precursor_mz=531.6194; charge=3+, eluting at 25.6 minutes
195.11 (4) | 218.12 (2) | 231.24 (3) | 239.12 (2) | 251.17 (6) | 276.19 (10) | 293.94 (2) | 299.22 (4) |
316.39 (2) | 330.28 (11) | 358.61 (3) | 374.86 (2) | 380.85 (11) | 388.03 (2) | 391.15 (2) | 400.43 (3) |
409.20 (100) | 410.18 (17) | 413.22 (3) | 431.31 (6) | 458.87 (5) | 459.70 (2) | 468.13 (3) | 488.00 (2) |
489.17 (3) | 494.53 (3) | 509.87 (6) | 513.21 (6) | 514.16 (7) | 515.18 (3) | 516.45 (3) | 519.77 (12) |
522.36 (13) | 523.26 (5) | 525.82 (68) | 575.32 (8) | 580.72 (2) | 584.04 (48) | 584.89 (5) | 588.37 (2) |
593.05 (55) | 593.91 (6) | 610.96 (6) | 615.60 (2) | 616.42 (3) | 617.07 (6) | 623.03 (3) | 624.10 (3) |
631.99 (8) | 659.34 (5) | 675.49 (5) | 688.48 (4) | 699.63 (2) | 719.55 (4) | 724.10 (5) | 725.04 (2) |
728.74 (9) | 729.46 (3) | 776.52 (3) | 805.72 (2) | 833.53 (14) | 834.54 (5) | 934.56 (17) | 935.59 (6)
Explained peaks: 218.12 y2, 588.37 y6, 675.49 y7, 776.52 y8, 833.53 y9, 934.56 y10, 593.05 y12(2+), 728.74 y15(2+), 195.11 b2, 522.36 b5, 659.34 b6, 330.28 b6(2+), 380.85 b7(2+), 584.04 y12-H2O(2+), 276.19 b3-H2O, 409.20 b4 or b8(2+), 525.82 precursor-H2O(3+), 523.26 b5 M+1, 834.54 y9 M+1, 935.59 y10 M+1
Proposed sequence: HGVDIHTGTSVTGIAK, high
Calculated monoisotopic mass: 1591.8318 Da | Mass error: +2.9 ppm | Share of listed intensity explained: 68% | Backbone bonds with an ion: 10 of 15 | Species: Cutibacterium granulosum | Measured neutral mass: 1591.836 Da | Order not shown by the fragments: V3-D4, V11-I14, A15-K16

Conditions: Taxon: Cutibacterium granulosum DSM 20700. The enzyme used for digestion was trypsin. Instrument: Orbitrap Fusion Lumos; fragmentation: CID. Fragment tolerance: 0.5 m/z.